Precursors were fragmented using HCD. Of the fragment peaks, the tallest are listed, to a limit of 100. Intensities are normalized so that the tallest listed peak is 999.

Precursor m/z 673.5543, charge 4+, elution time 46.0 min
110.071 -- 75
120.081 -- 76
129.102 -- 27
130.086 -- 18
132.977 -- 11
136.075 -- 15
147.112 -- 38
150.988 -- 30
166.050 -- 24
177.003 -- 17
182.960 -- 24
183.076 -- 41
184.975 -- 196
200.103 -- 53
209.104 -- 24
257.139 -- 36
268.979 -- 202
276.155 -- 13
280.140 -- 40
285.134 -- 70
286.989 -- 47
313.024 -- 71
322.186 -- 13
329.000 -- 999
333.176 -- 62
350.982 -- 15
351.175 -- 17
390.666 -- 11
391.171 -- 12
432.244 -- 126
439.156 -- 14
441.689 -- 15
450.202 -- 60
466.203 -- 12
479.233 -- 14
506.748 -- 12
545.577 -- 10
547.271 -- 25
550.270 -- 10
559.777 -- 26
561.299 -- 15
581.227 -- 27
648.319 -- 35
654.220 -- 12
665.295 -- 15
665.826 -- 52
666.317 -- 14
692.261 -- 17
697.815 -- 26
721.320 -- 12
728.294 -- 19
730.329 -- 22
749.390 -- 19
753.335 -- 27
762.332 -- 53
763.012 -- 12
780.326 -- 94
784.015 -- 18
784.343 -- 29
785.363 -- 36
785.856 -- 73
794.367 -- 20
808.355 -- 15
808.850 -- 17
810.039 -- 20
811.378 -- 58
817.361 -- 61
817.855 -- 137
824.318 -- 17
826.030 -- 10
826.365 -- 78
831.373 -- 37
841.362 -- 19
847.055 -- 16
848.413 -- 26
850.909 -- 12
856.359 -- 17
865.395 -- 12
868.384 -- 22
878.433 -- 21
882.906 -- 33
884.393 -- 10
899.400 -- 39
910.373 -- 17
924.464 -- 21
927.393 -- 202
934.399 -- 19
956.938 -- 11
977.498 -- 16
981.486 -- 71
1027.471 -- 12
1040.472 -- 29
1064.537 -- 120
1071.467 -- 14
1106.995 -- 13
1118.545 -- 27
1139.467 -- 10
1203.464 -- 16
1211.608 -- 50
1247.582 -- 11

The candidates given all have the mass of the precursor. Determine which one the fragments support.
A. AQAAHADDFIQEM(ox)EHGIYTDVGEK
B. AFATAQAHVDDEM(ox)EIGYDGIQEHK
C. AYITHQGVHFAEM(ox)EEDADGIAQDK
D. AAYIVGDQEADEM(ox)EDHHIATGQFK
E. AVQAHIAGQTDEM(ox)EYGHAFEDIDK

AQAAHADDFIQEM(ox)EHGIYTDVGEK, candidate A.

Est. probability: 0.99
Peak assignments:
mz,ion
110.071,imm. H
120.081,imm. F
129.102,y1-H2O
130.086,y1-NH3
136.075,imm. Y
147.112,y1
183.076,b2-NH3
200.103,b2
276.155,y2
280.140,internal AAH
333.176,y3
351.175,internal AAHA
390.666,b8++
432.244,y4
439.156,internal HADD
479.233,b5
547.271,y5
550.270,b6
559.777,y10++
648.319,y6
665.295,b7
697.815,y12++
753.335,y13-H2O++
762.332,y13++
780.326,b8
784.015,y20+++
784.343,y20+++ isotope
794.367,y14-CH4SO++
811.378,y7
817.361,y14-H2O++
817.855,y14-NH3++
826.365,y14++
831.373,y22+++
850.909,y15-CH4SO++
882.906,y15++
899.400,a9
910.373,b9-NH3
924.464,y8
927.393,b9
981.486,y9
1040.472,b10
1071.467,y18++
1106.995,y19++
1118.545,y10
1247.582,y11